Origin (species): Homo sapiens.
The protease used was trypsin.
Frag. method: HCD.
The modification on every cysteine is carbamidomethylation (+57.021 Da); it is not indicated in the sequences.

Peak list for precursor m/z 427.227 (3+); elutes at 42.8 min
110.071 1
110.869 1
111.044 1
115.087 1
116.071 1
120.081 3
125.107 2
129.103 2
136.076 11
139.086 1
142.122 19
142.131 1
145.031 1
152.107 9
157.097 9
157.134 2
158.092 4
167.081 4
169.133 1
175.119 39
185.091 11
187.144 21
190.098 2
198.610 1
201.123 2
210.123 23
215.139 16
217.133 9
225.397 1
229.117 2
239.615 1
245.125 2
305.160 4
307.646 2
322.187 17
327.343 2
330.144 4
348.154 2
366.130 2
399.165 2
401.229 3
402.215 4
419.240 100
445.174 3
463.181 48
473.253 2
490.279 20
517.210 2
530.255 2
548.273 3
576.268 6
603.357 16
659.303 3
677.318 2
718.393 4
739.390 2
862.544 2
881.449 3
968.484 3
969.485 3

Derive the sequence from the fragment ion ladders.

The 3+ precursor ion, m/z 427.227, has neutral mass 1278.659 Da.

y-ion series, C-terminus onward, starting at 19.018 (water plus a proton):
y1 175.119: +156.101 = R
y2 322.187: +147.068 = F
y3 419.240: +97.053 = P
y4 490.279: +71.039 = A
y5 603.357: +113.078 = L/I
y6 718.393: +115.036 = D
y7 881.449: +163.056 = Y
y8 968.484: +87.035 = S
How far from the last y ion to MH+? 311.18 = a gap, left open

b-ion ladder, read starting at the N-terminus, from a single proton (1.007):
b2 215.139: +214.132 = a gap (could be L/I + T, in either order)
b(n) 677.318: +462.179 = a gap, left open

b 215.139 plus y 968.484 differs from the neutral mass plus two protons by 97.05 = P

From these steps alone: [214.132 Da]PSYDLAPFR. Leu and Ile weigh the same, so both are written L.

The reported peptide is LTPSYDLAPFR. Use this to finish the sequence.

214.132: LT, 214.132 by calculation
Its calculated mass is 1278.661 Da, and the precursor gives 1278.659.

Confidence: 99%
Peak assignments: 120.08 [immonium F]; 136.08 [immonium Y]; 157.10 [internal PS-CO]; 158.09 [y1-NH3]; 167.08 [internal PS-H2O]; 175.12 [y1]; 185.09 [internal PS]; 187.14 [a2]; 201.12 [internal DL-CO]; 210.12 [y3²⁺]; 215.14 [b2]; 229.12 [internal DL]; 305.16 [y2-NH3]; 322.19 [y2]; 330.14 [internal PSY-H2O]; 348.15 [internal PSY]; 366.13 [internal SYD]; 401.23 [y3-H2O]; 402.22 [y3-NH3]; 419.24 [y3]; 463.18 [internal PSYD]; 473.25 [y4-NH3]; 490.28 [y4]; 576.27 [internal PSYDL]; 603.36 [y5]; 659.30 [b6-H2O]; 677.32 [b6]; 718.39 [y6]; 881.45 [y7]; 968.48 [y8]; 969.49 [y8 isotope]